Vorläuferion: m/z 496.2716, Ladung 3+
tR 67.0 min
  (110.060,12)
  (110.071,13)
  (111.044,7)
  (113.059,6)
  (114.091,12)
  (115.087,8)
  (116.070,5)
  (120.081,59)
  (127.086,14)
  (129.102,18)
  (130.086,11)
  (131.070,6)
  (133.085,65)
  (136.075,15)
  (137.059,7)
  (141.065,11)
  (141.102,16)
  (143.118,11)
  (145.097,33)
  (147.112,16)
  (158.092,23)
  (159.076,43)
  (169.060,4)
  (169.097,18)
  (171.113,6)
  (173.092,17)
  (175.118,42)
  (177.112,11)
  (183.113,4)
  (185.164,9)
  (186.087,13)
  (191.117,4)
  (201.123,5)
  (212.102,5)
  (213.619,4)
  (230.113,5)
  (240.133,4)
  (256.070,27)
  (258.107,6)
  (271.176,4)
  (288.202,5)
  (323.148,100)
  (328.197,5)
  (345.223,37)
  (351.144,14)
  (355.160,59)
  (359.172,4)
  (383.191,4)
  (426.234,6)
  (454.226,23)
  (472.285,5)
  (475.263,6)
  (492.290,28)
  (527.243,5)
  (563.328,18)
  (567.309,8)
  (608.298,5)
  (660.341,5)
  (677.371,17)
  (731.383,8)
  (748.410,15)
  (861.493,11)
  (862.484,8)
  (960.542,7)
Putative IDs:
  (+57.02)-ATPAEVLANAFGLR	70%
Precursor neutral mass: 1485.793 Da
Labelled peaks: 120.08 imm(F), 158.09 y1-NH3+, 175.12 y1+, 212.10 b2-H2O+, 230.11 b2+, 271.18 y2-NH3+, 288.20 y2+, 328.20 y3-NH3+, 345.22 y3+, 475.26 y4-NH3+, 492.29 y4+, 527.24 b5+, 563.33 y5+, 608.30 b6-H2O+, 660.34 y6-NH3+, 677.37 y6+, 731.38 y7-NH3+, 748.41 y7+, 861.49 y8+

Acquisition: Protein cleavage by trypsin. Peptide fragmentation: HCD.